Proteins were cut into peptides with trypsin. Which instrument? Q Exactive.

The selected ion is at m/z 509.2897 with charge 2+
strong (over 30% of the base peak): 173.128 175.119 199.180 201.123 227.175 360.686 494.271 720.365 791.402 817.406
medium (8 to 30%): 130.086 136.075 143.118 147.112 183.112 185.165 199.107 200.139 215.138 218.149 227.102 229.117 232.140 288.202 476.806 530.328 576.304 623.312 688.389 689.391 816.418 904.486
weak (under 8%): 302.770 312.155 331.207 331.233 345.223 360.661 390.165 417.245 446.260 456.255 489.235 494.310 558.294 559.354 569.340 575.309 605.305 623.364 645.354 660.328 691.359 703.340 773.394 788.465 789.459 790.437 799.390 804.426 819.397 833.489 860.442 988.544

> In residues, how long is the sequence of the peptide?
A total of 9 residues.

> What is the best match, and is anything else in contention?
* LLAPQ(deam)YVGR (0.99)

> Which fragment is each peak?
136.075 [immonium Y] | 175.119 [y1] | 199.107 [internal-PQ(deam)-CO] | 199.180 [a2] | 227.102 [internal-PQ(deam)] | 227.175 [b2] | 232.140 [y2] | 331.207 [y3] | 360.686 [y6++] | 390.165 [internal-PQ(deam)Y] | 489.235 [internal-PQ(deam)YV] | 494.271 [y4] | 623.312 [y5] | 703.340 [y6-NH3] | 720.365 [y6] | 791.402 [y7] | 904.486 [y8]